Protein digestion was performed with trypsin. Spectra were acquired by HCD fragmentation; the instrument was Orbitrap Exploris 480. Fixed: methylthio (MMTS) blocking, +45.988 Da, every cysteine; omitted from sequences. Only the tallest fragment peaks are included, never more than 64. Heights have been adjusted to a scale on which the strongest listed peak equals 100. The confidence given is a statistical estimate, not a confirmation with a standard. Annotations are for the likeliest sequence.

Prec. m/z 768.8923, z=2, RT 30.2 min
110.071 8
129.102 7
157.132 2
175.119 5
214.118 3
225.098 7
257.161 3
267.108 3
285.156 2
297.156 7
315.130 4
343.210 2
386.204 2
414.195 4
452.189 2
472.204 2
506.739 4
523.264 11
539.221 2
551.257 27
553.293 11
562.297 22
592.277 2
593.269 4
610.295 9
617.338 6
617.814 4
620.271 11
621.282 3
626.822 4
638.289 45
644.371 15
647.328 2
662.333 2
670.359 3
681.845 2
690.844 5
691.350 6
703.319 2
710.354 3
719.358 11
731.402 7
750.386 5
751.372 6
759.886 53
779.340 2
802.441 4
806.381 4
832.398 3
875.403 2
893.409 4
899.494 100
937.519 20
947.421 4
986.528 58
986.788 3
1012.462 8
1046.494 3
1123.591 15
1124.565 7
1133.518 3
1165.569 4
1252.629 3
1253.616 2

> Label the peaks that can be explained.
110.071 imm H
129.102 a2
175.119 y1
214.118 b3
225.098 internal-HS
257.161 a4
267.108 internal-EH
285.156 b4
315.130 internal-GGAE
386.204 a5
414.195 b5
523.264 a6
551.257 b6
553.293 y11-H2O^2
562.297 y11^2
610.295 a7
617.814 y12-H2O^2
620.271 b7-H2O
626.822 y12^2
638.289 b7
644.371 y6
662.333 y13^2
690.844 y14^2
691.350 y14^2 iso1
710.354 y15-H2O^2
719.358 y15^2
731.402 y7
759.886 precursor-H2O^2
802.441 y8
806.381 b9
875.403 b10-H2O
893.409 b10
899.494 y9
986.528 y10
1123.591 y11
1252.629 y12

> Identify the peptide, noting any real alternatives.
1. VGGAEHSPASPSALTR: 0.99